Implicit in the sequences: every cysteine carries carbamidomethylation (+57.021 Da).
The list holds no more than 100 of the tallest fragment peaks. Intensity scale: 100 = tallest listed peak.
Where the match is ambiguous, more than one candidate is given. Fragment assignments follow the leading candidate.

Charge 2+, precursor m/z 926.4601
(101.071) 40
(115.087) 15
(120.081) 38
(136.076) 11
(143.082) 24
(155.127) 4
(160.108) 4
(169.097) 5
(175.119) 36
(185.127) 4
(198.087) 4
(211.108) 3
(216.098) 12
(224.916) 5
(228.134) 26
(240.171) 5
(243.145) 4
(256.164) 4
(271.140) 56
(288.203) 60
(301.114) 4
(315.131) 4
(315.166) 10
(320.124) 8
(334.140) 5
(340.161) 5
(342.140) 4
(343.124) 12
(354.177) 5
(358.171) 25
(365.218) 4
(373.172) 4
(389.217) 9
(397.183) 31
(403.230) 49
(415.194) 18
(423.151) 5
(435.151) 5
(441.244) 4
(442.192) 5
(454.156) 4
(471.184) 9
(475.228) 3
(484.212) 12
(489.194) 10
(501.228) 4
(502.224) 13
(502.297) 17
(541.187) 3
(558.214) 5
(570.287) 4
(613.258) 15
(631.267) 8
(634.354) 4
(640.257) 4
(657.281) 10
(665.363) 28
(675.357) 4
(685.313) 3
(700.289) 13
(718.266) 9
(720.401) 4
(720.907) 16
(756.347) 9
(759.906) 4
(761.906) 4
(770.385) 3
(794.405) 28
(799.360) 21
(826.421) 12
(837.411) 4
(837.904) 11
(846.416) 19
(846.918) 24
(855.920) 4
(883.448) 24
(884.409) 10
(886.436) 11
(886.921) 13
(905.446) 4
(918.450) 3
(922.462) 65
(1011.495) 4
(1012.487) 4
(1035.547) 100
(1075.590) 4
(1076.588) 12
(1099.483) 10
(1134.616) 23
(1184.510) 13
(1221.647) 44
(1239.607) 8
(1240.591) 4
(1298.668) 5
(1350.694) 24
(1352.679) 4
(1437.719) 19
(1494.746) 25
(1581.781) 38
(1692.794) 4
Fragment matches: 101.071 immonium Q | 115.087 a1 | 136.076 immonium Y | 143.082 b1 | 175.119 y1 | 198.087 int(QS-H2O) | 216.098 int(QS) | 243.145 a2 | 271.140 b2 | 288.203 y2 | 340.161 b3-H2O | 358.171 b3 | 397.183 b4-H2O | 403.230 y3 | 415.194 b4 | 484.212 b5-H2O | 502.224 b5 | 502.297 y4 | 613.258 b6-H2O | 631.267 b6 | 665.363 y5 | 700.289 b7-H2O | 794.405 y6 | 799.360 b8-H2O | 846.416 y15-H2O²⁺ | 846.918 y15-H2O²⁺ iso1 | 922.462 y7 | 1035.547 y8 | 1134.616 y9 | 1221.647 y10 | 1350.694 y11 | 1437.719 y12 | 1494.746 y13 | 1581.781 y14 | 1692.794 y15-NH3
Proposed sequence: (carb)-VQSGSESVIQEYVDLR
Confidence in the match: near certain
Modified residues: carbamylation on the N-terminus
Elemental formula: C78H126N22O30
Intensity explained: 66%
From protein: Plectin (PLEC, Q15149)
Taxon: Homo sapiens
Residues whose order the peaks leave open: none

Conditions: Sample origin: Homo sapiens. The sample: material: cells; strain: 143B.TK- and its rho0 derivative (mixed); method: SILAC labelling, Q Exactive; silac mix: rho0 cells versus parental 143B.TK- cells. The sample was digested using trypsin. Acquired with HCD fragmentation.